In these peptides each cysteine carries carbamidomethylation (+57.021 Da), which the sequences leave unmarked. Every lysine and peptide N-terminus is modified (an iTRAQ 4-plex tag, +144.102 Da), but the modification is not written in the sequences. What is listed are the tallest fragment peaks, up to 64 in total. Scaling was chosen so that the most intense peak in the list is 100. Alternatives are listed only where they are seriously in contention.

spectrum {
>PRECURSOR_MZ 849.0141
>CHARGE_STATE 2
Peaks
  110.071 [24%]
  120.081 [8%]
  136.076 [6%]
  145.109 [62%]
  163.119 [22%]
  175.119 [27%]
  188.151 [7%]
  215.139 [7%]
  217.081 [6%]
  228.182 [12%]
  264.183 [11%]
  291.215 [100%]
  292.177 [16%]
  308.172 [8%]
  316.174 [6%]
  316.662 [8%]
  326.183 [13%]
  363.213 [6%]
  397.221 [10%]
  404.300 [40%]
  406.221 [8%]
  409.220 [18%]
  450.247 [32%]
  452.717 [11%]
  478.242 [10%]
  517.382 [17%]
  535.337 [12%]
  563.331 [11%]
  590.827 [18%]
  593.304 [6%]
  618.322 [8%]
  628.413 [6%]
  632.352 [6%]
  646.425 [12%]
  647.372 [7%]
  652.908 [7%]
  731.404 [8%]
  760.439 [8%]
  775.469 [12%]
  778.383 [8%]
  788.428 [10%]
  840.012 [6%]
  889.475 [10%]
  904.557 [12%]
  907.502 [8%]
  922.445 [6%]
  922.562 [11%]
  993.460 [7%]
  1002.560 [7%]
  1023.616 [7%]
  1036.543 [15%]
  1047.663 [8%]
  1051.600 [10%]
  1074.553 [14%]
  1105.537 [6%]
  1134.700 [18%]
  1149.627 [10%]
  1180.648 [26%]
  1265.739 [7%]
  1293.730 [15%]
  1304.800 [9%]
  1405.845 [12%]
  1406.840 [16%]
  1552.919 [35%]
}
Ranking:
1. FTGLSKEELLK	secure
Modifications: only the fixed ones; Calculated monoisotopic mass: 1696.0136 Da; Error: +0.0 ppm; Matched intensity: 59%; Bond coverage: 10 of 10; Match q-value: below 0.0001; From protein: Amino acid transporter heavy chain SLC3A2 (Slc3a2, P10852); Position in protein: 54-64; Taxon: Mus musculus; Measured neutral mass: 1696.014 Da; Residues the ladder does not order: none
Annotated peaks: y1 = 291.215; y2 = 404.300; y3 = 517.382; y4 = 646.425; y5 = 775.469; y6 = 1047.663; y7 = 1134.700; y9 = 1304.800; y9 2+ = 652.908; y10 = 1405.845; b1 = 292.177; b3 = 450.247; b4 = 563.331; b6 = 922.562; b7 = 1051.600; b8 = 1180.648; b8 2+ = 590.827; b9 = 1293.730; b9 2+ = 647.372; y4-H2O = 628.413; b5-H2O = 632.352; b6-H2O = 904.557; a1 = 264.183; a4 = 535.337; a9 = 1265.739; p-H2O 2+ = 840.012; int. SKEE = 618.322; immonium F = 120.081; cleaved tag = 145.109; y10 isotope = 1406.840

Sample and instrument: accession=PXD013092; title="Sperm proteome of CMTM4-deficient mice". In terms of species, the sample is from Mus musculus. Experimental condition: material: sperm; itraq mix: Cmtm4 knockout and wild type. The proteins had been digested by trypsin. The instrument was Q Exactive.